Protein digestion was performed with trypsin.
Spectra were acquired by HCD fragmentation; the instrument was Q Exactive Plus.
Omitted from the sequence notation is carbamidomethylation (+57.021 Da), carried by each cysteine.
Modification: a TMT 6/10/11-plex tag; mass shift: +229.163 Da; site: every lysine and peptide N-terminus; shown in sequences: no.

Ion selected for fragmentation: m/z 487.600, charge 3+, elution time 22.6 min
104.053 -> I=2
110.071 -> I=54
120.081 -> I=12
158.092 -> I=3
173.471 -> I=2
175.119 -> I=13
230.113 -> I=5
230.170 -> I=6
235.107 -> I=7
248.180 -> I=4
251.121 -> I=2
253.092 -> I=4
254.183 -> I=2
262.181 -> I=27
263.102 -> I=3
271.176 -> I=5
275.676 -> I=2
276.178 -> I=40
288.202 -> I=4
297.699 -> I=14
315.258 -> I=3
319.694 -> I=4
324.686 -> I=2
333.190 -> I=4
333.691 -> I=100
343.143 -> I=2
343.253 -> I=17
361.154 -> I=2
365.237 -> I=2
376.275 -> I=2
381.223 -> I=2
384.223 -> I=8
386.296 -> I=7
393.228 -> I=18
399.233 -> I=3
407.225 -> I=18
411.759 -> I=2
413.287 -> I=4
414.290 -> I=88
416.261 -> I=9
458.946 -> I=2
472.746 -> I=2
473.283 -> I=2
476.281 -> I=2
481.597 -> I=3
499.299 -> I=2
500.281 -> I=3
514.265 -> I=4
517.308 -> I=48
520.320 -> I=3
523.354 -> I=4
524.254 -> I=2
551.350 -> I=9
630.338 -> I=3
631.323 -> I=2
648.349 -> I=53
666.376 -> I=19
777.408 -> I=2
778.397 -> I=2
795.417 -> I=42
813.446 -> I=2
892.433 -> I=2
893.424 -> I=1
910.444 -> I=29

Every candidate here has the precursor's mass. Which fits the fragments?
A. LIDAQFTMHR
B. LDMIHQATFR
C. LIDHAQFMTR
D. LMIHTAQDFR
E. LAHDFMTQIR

Choice E, LAHDFMTQIR. b and y ions matched in the spectrum: 2 for A, 2 for B, 2 for C, 2 for D and 17 for E.

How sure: confident, 99%
Fragment annotation:
104.053 imm(M)
110.071 imm(H)
120.081 imm(F)
158.092 y1-NH3
175.119 y1
230.113 internal-TQ
230.170 tag ion
235.107 internal-DF-CO
253.092 internal-HD
263.102 internal-DF
271.176 y2-NH3
276.178 b3^2+
288.202 y2
315.258 a1
324.686 b4-H2O^2+
333.691 b4^2+
343.143 internal-MTQ-H2O
343.253 b1
361.154 internal-MTQ
386.296 a2
399.233 y3-NH3
407.225 b5^2+
414.290 b2
416.261 y3
472.746 b6^2+
481.597 p-H2O^3+
499.299 y4-H2O
500.281 y4-NH3
514.265 b7-H2O^2+
517.308 y4
523.354 a3
524.254 y8^2+
551.350 b3
630.338 y5-H2O
631.323 y5-NH3
648.349 y5
666.376 b4
777.408 y6-H2O
778.397 y6-NH3
795.417 y6
813.446 b5
892.433 y7-H2O
893.424 y7-NH3
910.444 y7